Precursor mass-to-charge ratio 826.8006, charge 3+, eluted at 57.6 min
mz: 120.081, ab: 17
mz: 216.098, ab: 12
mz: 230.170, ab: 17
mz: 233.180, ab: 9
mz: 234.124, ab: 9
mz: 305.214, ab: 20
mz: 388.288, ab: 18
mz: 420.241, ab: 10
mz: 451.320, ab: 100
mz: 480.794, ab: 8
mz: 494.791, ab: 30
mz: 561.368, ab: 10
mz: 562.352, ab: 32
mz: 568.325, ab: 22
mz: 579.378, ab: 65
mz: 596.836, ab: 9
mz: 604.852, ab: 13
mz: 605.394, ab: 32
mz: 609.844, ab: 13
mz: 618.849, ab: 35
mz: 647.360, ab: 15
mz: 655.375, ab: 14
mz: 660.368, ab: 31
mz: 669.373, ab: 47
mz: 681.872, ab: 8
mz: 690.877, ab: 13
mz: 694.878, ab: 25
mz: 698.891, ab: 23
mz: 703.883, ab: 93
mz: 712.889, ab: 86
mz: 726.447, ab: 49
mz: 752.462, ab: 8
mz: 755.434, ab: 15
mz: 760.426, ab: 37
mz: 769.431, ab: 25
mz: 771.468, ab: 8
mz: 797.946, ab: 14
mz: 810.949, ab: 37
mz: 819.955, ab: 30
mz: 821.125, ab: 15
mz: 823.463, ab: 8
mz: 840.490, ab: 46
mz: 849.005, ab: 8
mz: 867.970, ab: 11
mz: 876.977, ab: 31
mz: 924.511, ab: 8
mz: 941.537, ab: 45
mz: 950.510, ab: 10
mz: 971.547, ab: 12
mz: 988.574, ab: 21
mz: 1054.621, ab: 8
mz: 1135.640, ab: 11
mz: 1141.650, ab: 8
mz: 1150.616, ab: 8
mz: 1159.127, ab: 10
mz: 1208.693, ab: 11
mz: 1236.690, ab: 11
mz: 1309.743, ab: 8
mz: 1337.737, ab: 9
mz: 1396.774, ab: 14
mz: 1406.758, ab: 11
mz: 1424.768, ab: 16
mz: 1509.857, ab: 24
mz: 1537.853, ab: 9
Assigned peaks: y1 +K[TMTpro] = 451.32; y2 +Q = 579.38; y3 +F = 726.45; y4 +N = 840.49; y5 +T = 941.54; y6 +L = 1054.62; y7 +S = 1141.65; b1 +[TMTpro]-D = 420.24; b6 = 988.57; b6++ = 494.79; b7 +F = 1135.64; b7++ = 568.33; b8 +T = 1236.69; b8++ = 618.85; b9 +T = 1337.74; b9++ = 669.37; b10 +S = 1424.77; b10++ = 712.89; b11 +L = 1537.85; b11++ = 769.43; b12++ +T = 819.96; b13++ +N = 876.98; b14++ +F = 950.51; y2-H2O = 561.37; y2-NH3 = 562.35; y4-NH3 = 823.46; y5-NH3 = 924.51; b4-NH3 = 771.47; b6-NH3 = 971.55; b8-H2O++ = 609.84; b9-H2O++ = 660.37; b10-H2O = 1406.76; b10-H2O++ = 703.88; b11-H2O++ = 760.43; b12-H2O++ = 810.95; b13-H2O++ = 867.97; a8 = 1208.69; a9 = 1309.74; a10 = 1396.77; a11 = 1509.86; precursor-NH3+++ = 821.13; int TN = 216.10; F immonium = 120.08; tag ion = 305.21
Candidate peptides:
  [TMTpro]-DRLVAEFTTSLTNFQK[TMTpro] [99%]
Elemental formula: C99[13C]14H182N24[15N]4O33 | Intensity explained: 81% | Bond coverage: 11 of 15 | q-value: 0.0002 | From protein: Syntaxin-7 (Stx7, O70439) | Neutral mass: 2477.380 Da | Order not fixed by the main ion series: R2-E6

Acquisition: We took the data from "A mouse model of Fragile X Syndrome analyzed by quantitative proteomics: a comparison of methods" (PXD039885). This sample is of Mus musculus origin. Sample details: material: cerebellum; tmt mix: wild type and Fmr1 knockout. The digesting enzyme was trypsin. Fragmentation was carried out by HCD, with Orbitrap Eclipse as the instrument.